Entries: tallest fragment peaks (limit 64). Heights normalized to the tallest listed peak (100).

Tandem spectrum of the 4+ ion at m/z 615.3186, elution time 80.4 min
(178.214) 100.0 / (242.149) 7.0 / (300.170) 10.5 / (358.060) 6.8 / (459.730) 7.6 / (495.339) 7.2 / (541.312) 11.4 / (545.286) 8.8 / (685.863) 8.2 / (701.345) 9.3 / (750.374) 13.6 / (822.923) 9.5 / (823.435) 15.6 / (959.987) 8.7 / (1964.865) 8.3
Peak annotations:
545.286: y8++
822.923: y14++
300.170: b2+
541.312: b4+
685.863: y11-H2O++
750.374: y12-NH3++
First choice: IWLQLC[Carbamidomethyl]GAQEAVHSAK[GG]EYIK
Probability: 55%
Close rivals: n/a

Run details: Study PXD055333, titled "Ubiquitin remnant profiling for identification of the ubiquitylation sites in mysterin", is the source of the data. Organism(s): Homo sapiens. The sample: strain: HEK293T; material: cells; genotype: mysterin RING finger mutant (H4014N) overexpression; extract: K-ε-GG ubiquitin remnant peptide enrichment. Digestion protease: trypsin. Peptides were fragmented with HCD and the spectra were recorded on Orbitrap Fusion Lumos.